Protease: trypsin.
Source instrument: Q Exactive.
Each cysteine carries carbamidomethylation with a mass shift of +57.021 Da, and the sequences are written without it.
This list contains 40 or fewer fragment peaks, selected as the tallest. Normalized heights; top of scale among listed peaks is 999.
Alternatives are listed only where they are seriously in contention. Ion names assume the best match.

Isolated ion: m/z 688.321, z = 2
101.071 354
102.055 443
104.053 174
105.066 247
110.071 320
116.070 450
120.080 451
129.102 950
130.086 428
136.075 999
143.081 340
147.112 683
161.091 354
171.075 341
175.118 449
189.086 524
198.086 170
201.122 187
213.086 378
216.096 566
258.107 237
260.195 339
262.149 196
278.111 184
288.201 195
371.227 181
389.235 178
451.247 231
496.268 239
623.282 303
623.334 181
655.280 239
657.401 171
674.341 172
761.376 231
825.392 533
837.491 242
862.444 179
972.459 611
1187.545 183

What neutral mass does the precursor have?
1374.627 Da, calculated as (m/z − 1.00728) × 2.

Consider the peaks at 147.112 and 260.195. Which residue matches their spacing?
Gap 113.083: leucine or isoleucine (L/I), residue mass 113.084.

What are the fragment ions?
147.112 y1 +K
260.195 y2 +I
389.235 y3 +E
623.334 y5 +AY
825.392 y7 +SD
972.459 y8 +F
1187.545 y10 +SQ
189.086 b2 +ST
129.102 y1-H2O
130.086 y1-NH3
371.227 y3-H2O
171.075 b2-H2O
258.107 b3-H2O
161.091 a2
198.086 internal-SQ-H2O
216.096 internal-SQ
101.071 imm Q
102.055 imm E
120.080 imm F
136.075 imm Y

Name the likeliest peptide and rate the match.
STSQFSDAYEIK
How sure: 99%
Alternatives: n/a

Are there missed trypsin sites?
Count: 0.